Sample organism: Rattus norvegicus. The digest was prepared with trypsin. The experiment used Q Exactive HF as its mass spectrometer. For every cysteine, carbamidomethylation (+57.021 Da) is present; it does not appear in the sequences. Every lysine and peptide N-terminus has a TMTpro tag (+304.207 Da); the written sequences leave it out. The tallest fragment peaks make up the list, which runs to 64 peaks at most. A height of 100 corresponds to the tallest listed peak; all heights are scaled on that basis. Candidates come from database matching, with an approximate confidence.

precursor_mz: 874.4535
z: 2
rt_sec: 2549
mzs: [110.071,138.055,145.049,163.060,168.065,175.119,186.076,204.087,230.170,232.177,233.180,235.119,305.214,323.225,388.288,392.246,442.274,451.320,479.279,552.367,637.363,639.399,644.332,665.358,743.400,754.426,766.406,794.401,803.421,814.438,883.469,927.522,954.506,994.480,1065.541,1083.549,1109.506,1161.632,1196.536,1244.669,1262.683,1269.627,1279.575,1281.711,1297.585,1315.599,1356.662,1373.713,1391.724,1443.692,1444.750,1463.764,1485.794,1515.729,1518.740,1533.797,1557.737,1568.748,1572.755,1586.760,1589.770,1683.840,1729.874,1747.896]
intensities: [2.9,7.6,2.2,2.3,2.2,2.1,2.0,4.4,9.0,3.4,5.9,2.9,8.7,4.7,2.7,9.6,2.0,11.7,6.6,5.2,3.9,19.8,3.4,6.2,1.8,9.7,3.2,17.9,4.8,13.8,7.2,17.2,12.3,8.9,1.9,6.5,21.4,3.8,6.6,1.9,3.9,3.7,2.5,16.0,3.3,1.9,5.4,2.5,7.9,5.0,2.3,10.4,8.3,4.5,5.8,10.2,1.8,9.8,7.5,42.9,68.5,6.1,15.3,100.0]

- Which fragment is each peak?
  tag ion: 305.214
b1: 392.246
y1: 451.320
b2: 479.279
y2: 552.367
a3: 637.363
y3: 639.399
b3: 665.358
y4: 754.426
a4: 766.406
b4: 794.401
y5: 883.469
y6: 954.506
b6: 994.480
y7-H2O: 1065.541
y7: 1083.549
b7: 1109.506
b8: 1196.536
y8: 1269.627
b9-H2O: 1279.575
b9: 1297.585
y9: 1356.662
p: 1747.896

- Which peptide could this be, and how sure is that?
    SSWEAEDSTK (confident)

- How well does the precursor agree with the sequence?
  theoretical_mz=874.4533; error=+0.2 ppm.

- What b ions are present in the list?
  b1, b2, b3, b4, b6, b7, b8 and b9.